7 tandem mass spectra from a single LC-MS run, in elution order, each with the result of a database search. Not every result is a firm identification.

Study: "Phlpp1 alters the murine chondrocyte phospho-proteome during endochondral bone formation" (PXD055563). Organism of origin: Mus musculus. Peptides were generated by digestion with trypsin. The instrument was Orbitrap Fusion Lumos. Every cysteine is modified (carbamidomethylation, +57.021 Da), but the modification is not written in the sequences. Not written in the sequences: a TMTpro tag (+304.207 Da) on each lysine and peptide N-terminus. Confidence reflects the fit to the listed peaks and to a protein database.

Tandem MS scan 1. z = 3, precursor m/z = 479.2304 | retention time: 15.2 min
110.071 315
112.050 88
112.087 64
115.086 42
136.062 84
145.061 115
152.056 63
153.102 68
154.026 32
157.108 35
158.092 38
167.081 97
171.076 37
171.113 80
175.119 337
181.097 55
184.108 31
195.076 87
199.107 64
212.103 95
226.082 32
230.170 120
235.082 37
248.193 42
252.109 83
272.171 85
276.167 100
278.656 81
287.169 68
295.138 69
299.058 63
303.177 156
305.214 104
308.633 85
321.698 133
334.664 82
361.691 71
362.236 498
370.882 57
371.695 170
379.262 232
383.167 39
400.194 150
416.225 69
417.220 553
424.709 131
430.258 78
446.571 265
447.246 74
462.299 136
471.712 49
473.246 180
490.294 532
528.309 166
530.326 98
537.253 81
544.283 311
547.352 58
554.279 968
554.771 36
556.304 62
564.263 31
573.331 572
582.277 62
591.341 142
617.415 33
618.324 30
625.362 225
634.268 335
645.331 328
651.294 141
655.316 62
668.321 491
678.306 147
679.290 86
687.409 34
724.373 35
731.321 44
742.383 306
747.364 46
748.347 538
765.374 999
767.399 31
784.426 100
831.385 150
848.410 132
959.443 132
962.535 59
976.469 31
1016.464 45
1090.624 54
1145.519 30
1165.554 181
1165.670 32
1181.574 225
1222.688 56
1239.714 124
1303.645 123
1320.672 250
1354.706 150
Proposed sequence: GQT[Phospho]PNHNQR
Match confidence: very strong, 99%
PTMs: phosphorylation on T3
Cleavages seen: 8 of 8
Protein match: Sphingomyelin phosphodiesterase 3 (Smpd3, Q9JJY3)
Protein positions: 275-283
Protein's organism: Mus musculus
Ions assigned: 110.07 [immonium H], 112.09 [immonium R-NH3], 157.11 [y1-H2O], 158.09 [y1-NH3], 175.12 [y1], 184.11 [PN-CO internal], 212.10 [PN internal], 252.11 [NH internal], 303.18 [y2], 305.21 [tag ion], 334.66 [y5^2], 362.24 [b1], 400.19 [y3-NH3], 417.22 [y3], 424.71 [y7-H3PO4^2], 446.57 [precursor-H3PO4^3], 462.30 [a2], 490.29 [b2], 537.25 [y4-NH3], 554.28 [y4], 573.33 [b3-H3PO4], 651.29 [y5-NH3], 668.32 [y5], 748.35 [y6-NH3], 765.37 [y6], 784.43 [b5-H3PO4], 848.41 [y7-H3PO4], 976.47 [y8-H3PO4]

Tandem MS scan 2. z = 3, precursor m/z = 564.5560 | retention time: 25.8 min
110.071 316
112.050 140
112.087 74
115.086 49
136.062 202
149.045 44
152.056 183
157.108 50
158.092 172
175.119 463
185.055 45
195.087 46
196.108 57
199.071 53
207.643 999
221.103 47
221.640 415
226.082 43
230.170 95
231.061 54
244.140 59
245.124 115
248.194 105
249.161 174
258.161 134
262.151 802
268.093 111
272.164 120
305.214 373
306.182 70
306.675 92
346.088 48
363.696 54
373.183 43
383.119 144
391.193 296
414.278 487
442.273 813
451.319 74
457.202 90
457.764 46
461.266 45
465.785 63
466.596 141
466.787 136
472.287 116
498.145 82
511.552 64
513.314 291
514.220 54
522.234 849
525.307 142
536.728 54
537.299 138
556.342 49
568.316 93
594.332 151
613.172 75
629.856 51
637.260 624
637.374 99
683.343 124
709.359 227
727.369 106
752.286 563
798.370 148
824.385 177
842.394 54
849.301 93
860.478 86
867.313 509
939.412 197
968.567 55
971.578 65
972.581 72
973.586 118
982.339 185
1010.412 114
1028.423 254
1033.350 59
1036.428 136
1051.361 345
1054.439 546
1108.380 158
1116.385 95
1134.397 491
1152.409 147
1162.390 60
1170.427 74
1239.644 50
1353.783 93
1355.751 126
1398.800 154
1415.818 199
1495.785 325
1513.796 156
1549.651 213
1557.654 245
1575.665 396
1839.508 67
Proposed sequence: HTS[Phospho]DDDDMESR
Match confidence: very strong, 98%
PTMs: phosphorylation on S3
Cleavages seen: 10 of 10
Protein match: INO80 complex subunit D (Ino80d, Q66JY2)
Protein positions: 352-362
Protein's organism: Mus musculus
Ions assigned: 110.07 [immonium H], 112.09 [immonium R-NH3], 157.11 [y1-H2O], 158.09 [y1-NH3], 175.12 [y1], 221.64 [b1^2], 231.06 [DD internal], 244.14 [y2-H2O], 245.12 [y2-NH3], 262.15 [y2], 272.16 [b2^2], 305.21 [tag ion], 306.68 [b3-H3PO4^2], 346.09 [DDD internal], 373.18 [y3-H2O], 391.19 [y3], 414.28 [a1], 442.27 [b1], 522.23 [y4], 525.31 [b2-H2O], 536.73 [b7-H3PO4^2], 637.26 [y5], 727.37 [b4-H3PO4], 752.29 [y6], 842.39 [b5-H3PO4], 849.30 [y7-H2O], 867.31 [y7], 982.34 [y8], 1051.36 [y9-H3PO4], 1152.41 [b7-H2O], 1170.43 [b7]

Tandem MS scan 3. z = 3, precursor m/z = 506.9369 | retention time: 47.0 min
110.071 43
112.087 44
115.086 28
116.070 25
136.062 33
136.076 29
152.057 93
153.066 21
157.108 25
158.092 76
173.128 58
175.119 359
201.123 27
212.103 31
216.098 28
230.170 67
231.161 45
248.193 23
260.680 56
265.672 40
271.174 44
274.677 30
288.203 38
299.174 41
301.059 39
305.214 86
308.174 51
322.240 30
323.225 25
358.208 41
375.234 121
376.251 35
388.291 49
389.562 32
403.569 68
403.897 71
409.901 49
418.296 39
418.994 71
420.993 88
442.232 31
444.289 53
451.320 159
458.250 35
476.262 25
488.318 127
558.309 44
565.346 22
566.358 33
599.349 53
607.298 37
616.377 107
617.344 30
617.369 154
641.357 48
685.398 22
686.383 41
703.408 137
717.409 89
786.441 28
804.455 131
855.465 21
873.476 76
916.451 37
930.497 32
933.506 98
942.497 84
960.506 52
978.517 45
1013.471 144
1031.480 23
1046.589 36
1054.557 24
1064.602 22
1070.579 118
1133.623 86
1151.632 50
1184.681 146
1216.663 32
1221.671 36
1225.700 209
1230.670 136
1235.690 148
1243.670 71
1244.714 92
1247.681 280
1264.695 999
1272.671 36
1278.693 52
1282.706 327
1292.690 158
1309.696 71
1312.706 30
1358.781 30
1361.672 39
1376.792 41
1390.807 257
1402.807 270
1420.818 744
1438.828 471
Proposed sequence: RSS[Phospho]TSQISLR
Match confidence: moderate, 65%
Close rivals: RS[Phospho]STSQISLR, very weak, 35%
Localization is not certain.
Protein match: Pecanex-like protein 1 (Pcnx1, Q9QYC1)
Protein positions: 2153-2162
Protein's organism: Mus musculus
Ions assigned, assuming the first: 112.09 [immonium R-NH3], 157.11 [y1-H2O], 158.09 [y1-NH3], 175.12 [y1], 231.16 [b1^2], 265.67 [b2-H2O^2], 271.17 [y2-NH3], 274.68 [b2^2], 288.20 [y2], 305.21 [tag ion], 358.21 [y3-NH3], 375.23 [y3], 488.32 [y4], 599.35 [y5-NH3], 607.30 [b8-H2O^2], 616.38 [y5], 617.37 [b3-H3PO4], 685.40 [y6-H2O], 686.38 [y6-NH3], 703.41 [y6], 786.44 [y7-H2O], 804.46 [y7], 873.48 [y8-H3PO4], 933.51 [b6-H3PO4], 960.51 [y9-H3PO4], 1013.47 [b6-H2O], 1031.48 [b6], 1046.59 [b7-H3PO4], 1133.62 [b8-H3PO4]

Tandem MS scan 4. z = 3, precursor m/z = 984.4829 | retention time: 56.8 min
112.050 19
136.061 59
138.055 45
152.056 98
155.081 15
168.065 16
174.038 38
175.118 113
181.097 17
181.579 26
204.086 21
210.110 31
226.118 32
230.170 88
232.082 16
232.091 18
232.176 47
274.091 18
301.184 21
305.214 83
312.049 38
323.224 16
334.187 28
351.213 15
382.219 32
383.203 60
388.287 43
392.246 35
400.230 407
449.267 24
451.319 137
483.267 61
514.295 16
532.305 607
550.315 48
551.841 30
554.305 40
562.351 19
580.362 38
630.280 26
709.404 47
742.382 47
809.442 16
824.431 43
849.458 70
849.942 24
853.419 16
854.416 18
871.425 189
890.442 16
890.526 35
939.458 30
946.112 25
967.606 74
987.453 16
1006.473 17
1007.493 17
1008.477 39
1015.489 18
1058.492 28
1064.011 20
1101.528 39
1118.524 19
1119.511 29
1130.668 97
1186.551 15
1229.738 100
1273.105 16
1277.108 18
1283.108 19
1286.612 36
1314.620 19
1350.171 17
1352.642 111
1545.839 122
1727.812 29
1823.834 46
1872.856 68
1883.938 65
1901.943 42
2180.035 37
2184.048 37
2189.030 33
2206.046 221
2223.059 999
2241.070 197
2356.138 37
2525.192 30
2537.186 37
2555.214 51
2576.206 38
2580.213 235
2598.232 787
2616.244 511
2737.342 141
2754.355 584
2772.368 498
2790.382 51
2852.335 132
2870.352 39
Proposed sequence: TKEYVSNDATQS[Phospho]DDEEK
Match confidence: moderate, 75%
Close rivals: TKEYVSNDAT[Phospho]QSDDEEK, very weak, 15%
Localization is not certain.
Protein match: WD repeat-containing protein 44 (Wdr44, Q6NVE8)
Protein positions: 394-410
Protein's organism: Mus musculus
Ions assigned, assuming the first: 305.21 [tag ion], 451.32 [y1], 562.35 [y2-H2O], 580.36 [y2], 709.40 [y3], 824.43 [y4], 939.46 [y5], 967.61 [b3], 1008.48 [y6-H3PO4], 1130.67 [b4], 1186.55 [b15^2], 1229.74 [b5], 1545.84 [b8]

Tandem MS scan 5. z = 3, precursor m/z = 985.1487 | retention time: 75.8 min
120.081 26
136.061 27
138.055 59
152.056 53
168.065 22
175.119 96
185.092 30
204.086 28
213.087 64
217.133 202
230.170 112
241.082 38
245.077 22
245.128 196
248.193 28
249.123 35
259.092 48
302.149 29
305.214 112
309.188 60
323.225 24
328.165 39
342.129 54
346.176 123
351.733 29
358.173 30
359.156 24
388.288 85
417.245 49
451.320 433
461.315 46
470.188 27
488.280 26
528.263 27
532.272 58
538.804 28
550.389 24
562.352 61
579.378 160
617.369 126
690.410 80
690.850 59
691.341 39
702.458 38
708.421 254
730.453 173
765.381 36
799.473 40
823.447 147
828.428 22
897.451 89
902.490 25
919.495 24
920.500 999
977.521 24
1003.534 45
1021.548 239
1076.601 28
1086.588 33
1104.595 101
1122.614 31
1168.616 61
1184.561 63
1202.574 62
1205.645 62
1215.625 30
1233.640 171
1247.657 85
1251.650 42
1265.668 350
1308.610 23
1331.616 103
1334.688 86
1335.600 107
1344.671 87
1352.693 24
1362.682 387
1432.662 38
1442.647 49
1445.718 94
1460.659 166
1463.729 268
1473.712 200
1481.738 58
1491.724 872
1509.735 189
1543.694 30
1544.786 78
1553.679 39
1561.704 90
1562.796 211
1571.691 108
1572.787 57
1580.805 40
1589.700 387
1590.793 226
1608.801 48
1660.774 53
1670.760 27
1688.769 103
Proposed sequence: RS[Phospho]SISGTEEEEVPFTPDEQK
Match confidence: weak, 55%
Close rivals: RSS[Phospho]ISGTEEEEVPFTPDEQK, weak, 40%
Localization is not certain.
Ions assigned, assuming the first: 120.08 [immonium F], 185.09 [PD-CO internal], 213.09 [PD internal], 217.13 [PF-CO internal], 241.08 [EE-H2O internal], 245.08 [DE internal], 245.13 [PF internal], 249.12 [FT internal], 259.09 [EE internal], 305.21 [tag ion], 309.19 [b3-H3PO4^2], 328.17 [PFT-H2O internal], 342.13 [PDE internal], 346.18 [PFT internal], 358.17 [b3^2], 451.32 [y1], 461.32 [b1], 470.19 [PDEQ internal], 488.28 [b7-H3PO4^2], 528.26 [b7-H2O^2], 562.35 [y2-NH3], 579.38 [y2], 617.37 [b3-H3PO4], 690.41 [y3-H2O], 708.42 [y3], 730.45 [b4-H3PO4], 823.45 [y4], 828.43 [b4], 897.45 [b5-H2O], 902.49 [y5-H2O], 920.50 [y5], 1003.53 [y6-H2O], 1021.55 [y6], 1104.60 [b8-H3PO4], 1168.62 [y7], 1184.56 [b8-H2O], 1202.57 [b8], 1233.64 [b9-H3PO4], 1247.66 [y8-H2O], 1265.67 [y8], 1331.62 [b9], 1362.68 [b10-H3PO4], 1432.66 [a10], 1442.65 [b10-H2O], 1460.66 [b10], 1491.72 [b11-H3PO4], 1561.70 [a11], 1571.69 [b11-H2O], 1589.70 [b11], 1590.79 [b12-H3PO4], 1660.77 [a12], 1670.76 [b12-H2O], 1688.77 [b12]

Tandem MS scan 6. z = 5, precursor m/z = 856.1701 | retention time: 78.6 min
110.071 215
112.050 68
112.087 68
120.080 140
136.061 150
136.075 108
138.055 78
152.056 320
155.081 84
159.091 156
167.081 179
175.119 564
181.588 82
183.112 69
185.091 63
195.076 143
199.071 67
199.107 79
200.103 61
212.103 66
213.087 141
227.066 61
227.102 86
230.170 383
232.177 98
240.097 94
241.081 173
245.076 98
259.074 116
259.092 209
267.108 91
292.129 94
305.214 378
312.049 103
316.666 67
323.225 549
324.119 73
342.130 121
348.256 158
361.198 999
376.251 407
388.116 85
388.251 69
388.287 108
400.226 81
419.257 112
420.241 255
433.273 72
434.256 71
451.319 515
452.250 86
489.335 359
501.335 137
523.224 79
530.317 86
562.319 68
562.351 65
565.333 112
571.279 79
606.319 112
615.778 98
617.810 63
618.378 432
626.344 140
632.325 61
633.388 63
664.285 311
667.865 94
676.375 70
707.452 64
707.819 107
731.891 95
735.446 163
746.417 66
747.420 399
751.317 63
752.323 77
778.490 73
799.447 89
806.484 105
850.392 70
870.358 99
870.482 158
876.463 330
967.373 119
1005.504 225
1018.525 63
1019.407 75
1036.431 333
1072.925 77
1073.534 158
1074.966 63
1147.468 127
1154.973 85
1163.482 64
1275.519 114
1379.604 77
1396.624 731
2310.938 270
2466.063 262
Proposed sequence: ALEEEEM[Oxidation]EQVGQAEHLEEEHDPS[Phospho]PEEQDRDWR
Match confidence: strong, 90%
PTMs: oxidation on M7 and phosphorylation on S23
Cleavages seen: 10 of 31
Protein match: Golgi integral membrane protein 4 (Golim4, Q8BXA1)
Protein positions: 306-337
Protein's organism: Mus musculus
Ions assigned: 110.07 [immonium H], 112.09 [immonium R-NH3], 159.09 [immonium W], 175.12 [y1], 305.21 [tag ion], 316.67 [y4^2], 348.26 [a1], 361.20 [y2], 376.25 [b1], 489.34 [b2], 615.78 [y9^2], 618.38 [b3], 632.33 [y4], 747.42 [b4], 876.46 [b5], 1005.50 [b6], 1074.97 [y17-H3PO4^2], 1396.62 [y11-H3PO4]

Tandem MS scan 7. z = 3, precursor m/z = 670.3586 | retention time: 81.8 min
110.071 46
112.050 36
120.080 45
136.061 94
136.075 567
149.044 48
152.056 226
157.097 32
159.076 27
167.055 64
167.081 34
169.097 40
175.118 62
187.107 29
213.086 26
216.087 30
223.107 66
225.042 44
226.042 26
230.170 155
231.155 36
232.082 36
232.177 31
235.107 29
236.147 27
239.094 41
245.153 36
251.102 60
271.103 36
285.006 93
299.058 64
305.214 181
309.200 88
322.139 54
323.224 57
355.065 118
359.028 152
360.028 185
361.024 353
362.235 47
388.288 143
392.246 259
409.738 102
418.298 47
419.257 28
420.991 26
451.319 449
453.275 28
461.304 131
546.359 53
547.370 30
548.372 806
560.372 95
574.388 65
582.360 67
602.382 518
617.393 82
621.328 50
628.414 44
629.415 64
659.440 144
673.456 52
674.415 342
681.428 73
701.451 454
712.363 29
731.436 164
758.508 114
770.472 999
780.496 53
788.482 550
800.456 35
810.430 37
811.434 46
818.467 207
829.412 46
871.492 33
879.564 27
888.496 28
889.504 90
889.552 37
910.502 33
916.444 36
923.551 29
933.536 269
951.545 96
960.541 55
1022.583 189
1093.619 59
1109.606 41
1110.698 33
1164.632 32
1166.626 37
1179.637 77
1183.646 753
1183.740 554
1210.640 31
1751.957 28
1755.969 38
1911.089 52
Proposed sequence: SPLVSYAASGGS[Phospho]PK
Match confidence: very strong, 99%
PTMs: phosphorylation on S12
Cleavages seen: 10 of 13
Protein match: Rho guanine nucleotide exchange factor 26 (Arhgef26, D3YYY8)
Protein positions: 112-125
Protein's organism: Mus musculus
Ions assigned: 136.08 [immonium Y], 159.08 [AS internal], 169.10 [VS-H2O internal], 187.11 [VS internal], 223.11 [SY-CO internal], 235.11 [YA internal], 251.10 [SY internal], 305.21 [tag ion], 309.20 [y3-H3PO4^2], 322.14 [SYA internal], 392.25 [b1], 409.74 [y6-H3PO4^2], 451.32 [y1], 461.30 [a2], 548.37 [y2], 574.39 [a3], 602.38 [b3], 617.39 [y3-H3PO4], 673.46 [a4], 674.42 [y4-H3PO4], 701.45 [b4], 731.44 [y5-H3PO4], 770.47 [b5-H2O], 788.48 [b5], 818.47 [y6-H3PO4], 829.41 [y5], 889.50 [y7-H3PO4], 916.44 [y6], 923.55 [a6], 933.54 [b6-H2O], 951.55 [b6], 960.54 [y8-H3PO4], 1022.58 [b7], 1093.62 [b8], 1210.64 [y10-H3PO4]
Likely co-fragmented peptide: GVVVVMK, 2+, precursor 670.43. Ions: 560.37 [b3], 582.36 [y2], 659.44 [b4], 681.43 [y3], 758.51 [b5], 780.50 [y4], 879.56 [y5], 889.55 [b6]